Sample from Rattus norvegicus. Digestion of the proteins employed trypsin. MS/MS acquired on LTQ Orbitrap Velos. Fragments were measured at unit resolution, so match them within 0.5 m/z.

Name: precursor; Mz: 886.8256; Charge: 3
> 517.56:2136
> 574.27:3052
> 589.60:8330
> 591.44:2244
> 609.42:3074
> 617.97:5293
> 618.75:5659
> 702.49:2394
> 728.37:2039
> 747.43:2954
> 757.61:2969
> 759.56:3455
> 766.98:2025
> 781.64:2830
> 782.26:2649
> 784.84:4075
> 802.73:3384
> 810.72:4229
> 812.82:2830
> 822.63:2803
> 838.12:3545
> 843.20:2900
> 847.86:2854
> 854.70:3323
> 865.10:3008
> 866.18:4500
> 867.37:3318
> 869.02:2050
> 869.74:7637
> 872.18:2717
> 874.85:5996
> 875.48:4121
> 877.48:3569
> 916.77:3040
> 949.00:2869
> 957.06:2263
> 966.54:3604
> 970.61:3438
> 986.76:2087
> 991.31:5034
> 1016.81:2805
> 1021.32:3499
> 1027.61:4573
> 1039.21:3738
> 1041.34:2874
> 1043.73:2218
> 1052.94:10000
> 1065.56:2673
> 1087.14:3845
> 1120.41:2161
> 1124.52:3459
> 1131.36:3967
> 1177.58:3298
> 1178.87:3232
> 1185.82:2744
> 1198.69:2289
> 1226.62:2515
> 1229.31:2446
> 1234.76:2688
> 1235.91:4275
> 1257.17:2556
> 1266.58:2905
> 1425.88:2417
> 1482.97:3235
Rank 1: NSDRTPLVSVLLEGPPHSGKTALAAK (confidence 0.90)
PTMs: none
Mass error: +1.8 ppm
Explained intensity: 19%
Cleavages seen: 8 of 25
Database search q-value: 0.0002
Protein match: Vesicle-fusing ATPase (Nsf, Q9QUL6)
Taxon: Rattus norvegicus
Residues the ladder does not order: N1-S2, D3-S9, V10-E13, P15-S18, K20-L23
Peak identities: b5 or y6 574.27, y12(2+) 589.60, y13(2+) 617.97, y7 702.49, y8 759.56, b9 970.61, b22-H2O(2+) 1120.41, y12 1177.58, b23(2+) 1185.82, y24(2+) 1229.31, y13 1234.76, b25(2+) 1257.17